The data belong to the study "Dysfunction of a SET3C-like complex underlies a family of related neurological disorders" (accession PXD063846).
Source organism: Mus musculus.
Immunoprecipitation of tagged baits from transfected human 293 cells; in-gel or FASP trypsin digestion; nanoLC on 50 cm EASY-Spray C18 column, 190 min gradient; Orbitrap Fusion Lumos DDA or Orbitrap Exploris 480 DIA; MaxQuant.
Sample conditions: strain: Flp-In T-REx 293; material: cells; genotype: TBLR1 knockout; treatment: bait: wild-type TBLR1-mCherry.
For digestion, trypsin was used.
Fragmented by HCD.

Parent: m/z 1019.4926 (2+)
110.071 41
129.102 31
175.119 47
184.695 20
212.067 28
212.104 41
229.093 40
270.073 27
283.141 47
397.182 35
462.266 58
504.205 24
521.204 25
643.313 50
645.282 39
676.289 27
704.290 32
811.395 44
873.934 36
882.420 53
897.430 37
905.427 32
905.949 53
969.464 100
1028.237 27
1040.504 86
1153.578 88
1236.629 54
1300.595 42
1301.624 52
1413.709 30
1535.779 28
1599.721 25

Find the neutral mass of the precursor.
By the relation M = (m/z − 1.00728) × 2, M is 2036.971 Da.

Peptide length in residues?
Peptide length = 19 residues.

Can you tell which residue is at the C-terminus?
R (arginine).

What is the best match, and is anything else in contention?
NNPNANLM[Oxidation]LASASFDSTVR (90%)

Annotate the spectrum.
{"y1": 175.119, "y4": 462.266, "y7": 811.395, "y8": 882.420, "y9": 969.464, "y10": 1040.504, "y11": 1153.578, "y13": 1413.709, "b2": 229.093, "y12-CH4SO": 1236.629, "b2-NH3": 212.067, "NP internal": 212.104, "PNA internal": 283.141, "NPNA internal": 397.182}

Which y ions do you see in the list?
y1, y4, y7, y8, y9, y10, y11 and y13.

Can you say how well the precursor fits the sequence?
Calc. m/z 1019.4866, error +5.9 ppm.

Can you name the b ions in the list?
b2.

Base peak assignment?
The peak at m/z 969.464 belongs to y9, i.e. the last 9 residues (SASFDSTVR), charge 1+.